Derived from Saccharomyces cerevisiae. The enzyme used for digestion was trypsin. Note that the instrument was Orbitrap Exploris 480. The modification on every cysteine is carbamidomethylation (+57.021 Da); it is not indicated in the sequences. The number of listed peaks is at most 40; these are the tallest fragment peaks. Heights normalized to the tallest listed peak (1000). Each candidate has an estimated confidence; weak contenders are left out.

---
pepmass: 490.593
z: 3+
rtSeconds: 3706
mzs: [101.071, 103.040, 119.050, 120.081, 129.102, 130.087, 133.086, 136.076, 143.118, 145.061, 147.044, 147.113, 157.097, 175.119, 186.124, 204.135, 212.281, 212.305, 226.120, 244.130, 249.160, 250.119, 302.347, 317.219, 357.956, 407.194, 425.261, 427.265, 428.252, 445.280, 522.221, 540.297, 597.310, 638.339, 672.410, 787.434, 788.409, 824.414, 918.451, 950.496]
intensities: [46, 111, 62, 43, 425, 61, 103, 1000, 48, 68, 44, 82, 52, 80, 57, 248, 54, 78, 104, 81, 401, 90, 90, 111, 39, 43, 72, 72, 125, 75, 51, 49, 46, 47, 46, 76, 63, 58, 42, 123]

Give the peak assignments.
y(1)+ (147.11); y(2)+ (204.14); y(3)+ (317.22); y(4)+ (445.28); y(6)+ (672.41); y(7)+ (787.43); y(8)+ (950.50); y(10)++ (597.31); y(1)-H2O+ (129.10); y(1)-NH3+ (130.09); y(2)-H2O+ (186.12); y(4)-H2O+ (427.27); y(4)-NH3+ (428.25); a(2)+ (249.16); int. DK (244.13); int. DKY (407.19); int. DKYD (522.22); Q immonium (101.07); Y immonium (136.08)

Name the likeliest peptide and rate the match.
YIDKYDNIQIGK (0.99)

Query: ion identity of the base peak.
Assignment for m/z 136.076: Y immonium, i.e. the immonium ion of tyrosine.

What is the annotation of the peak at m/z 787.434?
The ion observed at m/z 787.434 is y(7)+. It represents the last 7 residues (DNIQIGK), charge 1+.